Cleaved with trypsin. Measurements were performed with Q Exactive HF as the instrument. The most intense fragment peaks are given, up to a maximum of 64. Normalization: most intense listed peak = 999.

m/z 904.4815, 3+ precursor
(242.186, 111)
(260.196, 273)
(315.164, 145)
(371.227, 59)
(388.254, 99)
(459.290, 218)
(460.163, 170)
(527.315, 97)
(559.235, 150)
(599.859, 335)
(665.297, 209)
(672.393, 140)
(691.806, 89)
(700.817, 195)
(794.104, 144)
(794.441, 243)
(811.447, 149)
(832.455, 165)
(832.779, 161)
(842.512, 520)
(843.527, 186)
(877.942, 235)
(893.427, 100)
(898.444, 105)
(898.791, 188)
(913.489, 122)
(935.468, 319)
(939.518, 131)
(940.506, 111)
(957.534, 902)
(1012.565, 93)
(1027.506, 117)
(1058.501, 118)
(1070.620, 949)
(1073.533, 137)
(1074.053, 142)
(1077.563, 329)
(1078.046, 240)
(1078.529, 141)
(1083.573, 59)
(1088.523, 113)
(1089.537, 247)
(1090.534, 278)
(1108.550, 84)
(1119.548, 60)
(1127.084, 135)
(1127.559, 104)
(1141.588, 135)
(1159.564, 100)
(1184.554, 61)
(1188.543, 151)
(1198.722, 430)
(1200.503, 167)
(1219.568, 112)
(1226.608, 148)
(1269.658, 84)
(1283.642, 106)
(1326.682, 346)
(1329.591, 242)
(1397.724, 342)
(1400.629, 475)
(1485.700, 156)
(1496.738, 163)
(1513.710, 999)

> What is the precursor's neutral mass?
2710.423 Da [(m/z − 1.00728) × 3].

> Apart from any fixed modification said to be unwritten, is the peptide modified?
No reportable modification.

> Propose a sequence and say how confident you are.
TDDQVVQREEEAIKIDGLNVAQIK
Estimated confidence: very high

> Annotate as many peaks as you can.
1513.71: b(13), 1070.62: y(10), 957.53: y(9), 842.51: y(8), 1400.63: b(12), 1198.72: y(11), 599.86: y(11)++, 935.47: b(16)++, 260.20: y(2), 1329.59: b(11), 877.94: b(15)++, 459.29: y(4), 665.30: b(11)++, 700.82: b(12)++, 898.79: parent-NH3+++, 460.16: b(4), 832.46: y(22)+++, 559.24: b(5), 1226.61: b(22)++, 672.39: y(6), 1127.08: b(20)++, 939.52: y(9)-H2O, 242.19: y(2)-H2O, 940.51: y(9)-NH3, 388.25: y(3), 691.81: b(12)-H2O++, 371.23: y(3)-NH3